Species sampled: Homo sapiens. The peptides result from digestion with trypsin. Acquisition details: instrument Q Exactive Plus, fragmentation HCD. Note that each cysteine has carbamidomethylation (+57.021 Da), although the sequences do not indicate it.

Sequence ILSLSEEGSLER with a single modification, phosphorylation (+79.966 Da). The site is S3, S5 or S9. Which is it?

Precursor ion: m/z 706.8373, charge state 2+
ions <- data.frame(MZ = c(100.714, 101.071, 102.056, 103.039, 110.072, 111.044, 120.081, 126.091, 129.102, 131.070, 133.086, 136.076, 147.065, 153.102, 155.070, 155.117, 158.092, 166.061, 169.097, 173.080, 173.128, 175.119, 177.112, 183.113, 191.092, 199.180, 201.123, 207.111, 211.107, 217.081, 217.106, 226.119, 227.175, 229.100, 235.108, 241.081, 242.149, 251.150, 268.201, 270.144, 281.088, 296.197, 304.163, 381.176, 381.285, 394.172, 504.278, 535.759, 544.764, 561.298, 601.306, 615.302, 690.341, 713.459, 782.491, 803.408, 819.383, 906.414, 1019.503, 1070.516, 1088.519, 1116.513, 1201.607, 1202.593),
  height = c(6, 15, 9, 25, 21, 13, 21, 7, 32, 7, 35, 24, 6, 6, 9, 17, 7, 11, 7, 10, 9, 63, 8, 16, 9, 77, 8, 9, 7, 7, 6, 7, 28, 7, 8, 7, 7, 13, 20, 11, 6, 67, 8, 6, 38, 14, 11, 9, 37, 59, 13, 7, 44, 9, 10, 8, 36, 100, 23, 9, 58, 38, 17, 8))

The signal assigned to b3+ at 394.172, y8+ at 906.414 and y9+ at 1019.503 is compatible with S3 and not with S5. Ion evidence (y5+ at 561.298, y6+ at 690.341 and y8+ at 906.414) fits S3, not S9. Modification site S3, peptide ILS(+79.97)LSEEGSLER.

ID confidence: almost certain, 99%
Peak labels: imm(E) = 102.056; y1-NH3+ = 158.092; LS-CO internal = 173.128; y1+ = 175.119; LS-H2O internal = 183.113; a2+ = 199.180; LS internal = 201.123; SE internal = 217.081; b2+ = 227.175; LS(+79.97) internal = 281.088; b3-H3PO4+ = 296.197; y2+ = 304.163; b3+ = 394.172; y4+ = 504.278; y10-H3PO4++ = 544.764; y5+ = 561.298; y11-H3PO4++ = 601.306; y6+ = 690.341; y7+ = 819.383; y8+ = 906.414; y9+ = 1019.503; y10-H3PO4+ = 1088.519; y11-H3PO4+ = 1201.607